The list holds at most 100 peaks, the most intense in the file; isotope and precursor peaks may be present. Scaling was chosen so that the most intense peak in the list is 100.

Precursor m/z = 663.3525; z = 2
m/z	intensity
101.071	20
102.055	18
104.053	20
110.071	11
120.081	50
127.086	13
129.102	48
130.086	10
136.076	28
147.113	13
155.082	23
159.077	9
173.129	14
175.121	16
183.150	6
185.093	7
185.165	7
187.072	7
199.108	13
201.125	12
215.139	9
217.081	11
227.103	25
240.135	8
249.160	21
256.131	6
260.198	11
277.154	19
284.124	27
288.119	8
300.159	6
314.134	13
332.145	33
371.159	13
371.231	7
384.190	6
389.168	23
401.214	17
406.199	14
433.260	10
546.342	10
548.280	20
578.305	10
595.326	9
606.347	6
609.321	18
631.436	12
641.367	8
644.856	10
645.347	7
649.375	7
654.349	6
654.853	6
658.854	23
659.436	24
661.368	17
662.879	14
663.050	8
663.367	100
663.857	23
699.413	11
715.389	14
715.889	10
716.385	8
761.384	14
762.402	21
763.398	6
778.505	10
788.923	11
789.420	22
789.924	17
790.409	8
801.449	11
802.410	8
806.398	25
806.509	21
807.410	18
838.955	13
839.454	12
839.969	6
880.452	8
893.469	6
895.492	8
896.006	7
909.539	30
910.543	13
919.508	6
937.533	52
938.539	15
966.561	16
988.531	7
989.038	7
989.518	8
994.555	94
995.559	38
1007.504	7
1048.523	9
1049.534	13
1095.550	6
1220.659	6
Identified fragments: 332.145 (y3 +PES), 389.168 (y4 +G), 1049.534 (y9), 277.154 (b2 +YI), 433.260 (b3 +R), 546.342 (b4 +L), 659.436 (b5 +I), 806.509 (b6 +F), 937.533 (b7 +M), 994.555 (b8 +G), 1220.659 (b10 +PE), 217.081 (y2-H2O), 314.134 (y3-H2O), 371.159 (y4-H2O), 919.508 (b7-H2O), 249.160 (a2), 909.539 (a7), 966.561 (a8), 654.349 (p-H2O(2+)), 284.124 (internal GPE), 102.055 (immonium E), 104.053 (immonium M), 120.081 (immonium F), 136.076 (immonium Y), 654.853 (p-H2O(2+) iso1), 910.543 (a7 iso1), 938.539 (b7 iso1), 995.559 (b8 iso1)
Best hit: YIRLIFMGPES
Certainty: 99%
Chemical formula: C62H96N14O16S
Calculated mass: 1324.6849 Da
Error: +4.1 ppm
Matched intensity: 40%
Bond coverage: 8 of 10
Protein: Peptidase M23 (Amuc_0465, B2UNJ1)
Probable second peptide in the scan: MSLKRDEFPLVIQSDMTLFPER, 4+, precursor 663.85. Ions: 175.121 (y1), 401.214 (y3), 548.280 (y4), 661.368 (y5), 1007.504 (b8)

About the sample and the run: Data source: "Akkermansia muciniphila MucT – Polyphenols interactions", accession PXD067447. organism=Akkermansia muciniphila ATCC BAA-835. Conditions of this sample: strain: MucT (ATCC BAA-835); material: cells; medium: basal medium; treatment: vehicle control; time: 21 h. The peptides come from proteins digested with trypsin. The instrument was Orbitrap Exploris 480, and the fragmentation method was HCD.